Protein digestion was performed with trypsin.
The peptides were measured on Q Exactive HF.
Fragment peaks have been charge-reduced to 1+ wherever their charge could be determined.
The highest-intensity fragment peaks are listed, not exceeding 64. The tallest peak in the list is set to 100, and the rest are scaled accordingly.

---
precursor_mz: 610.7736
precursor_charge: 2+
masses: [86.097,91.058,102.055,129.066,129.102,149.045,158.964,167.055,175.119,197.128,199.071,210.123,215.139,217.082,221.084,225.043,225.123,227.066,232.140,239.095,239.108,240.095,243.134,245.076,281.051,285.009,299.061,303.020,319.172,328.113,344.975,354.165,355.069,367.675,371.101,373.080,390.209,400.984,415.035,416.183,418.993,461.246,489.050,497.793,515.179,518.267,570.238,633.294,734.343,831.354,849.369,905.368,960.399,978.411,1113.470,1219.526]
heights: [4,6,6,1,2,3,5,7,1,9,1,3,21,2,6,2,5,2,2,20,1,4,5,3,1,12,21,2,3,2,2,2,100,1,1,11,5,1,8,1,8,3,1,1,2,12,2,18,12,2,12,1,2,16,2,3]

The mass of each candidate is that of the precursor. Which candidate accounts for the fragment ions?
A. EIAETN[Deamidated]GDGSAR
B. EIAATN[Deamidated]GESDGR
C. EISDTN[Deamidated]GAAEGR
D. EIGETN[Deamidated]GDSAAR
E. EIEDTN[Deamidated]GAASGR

Option: E; peptide: EIEDTN[Deamidated]GAASGR. Per candidate, the matched b and y ions number 4 for A, 4 for B, 4 for C, 3 for D and 12 for E.

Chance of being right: 99%
Peak annotations: [(175.119, "y1"), (232.140, "y2"), (319.172, "y3"), (390.209, "y4"), (461.246, "y5"), (518.267, "y6"), (633.294, "y7"), (734.343, "y8"), (367.675, "y8++"), (849.369, "y9"), (978.411, "y10"), (243.134, "b2"), (831.354, "y9-H2O"), (416.183, "y9-H2O++"), (960.399, "y10-H2O"), (225.123, "b2-H2O"), (354.165, "b3-H2O"), (570.238, "b5-H2O"), (102.055, "a1"), (215.139, "a2"), (86.097, "Imm-L/I")]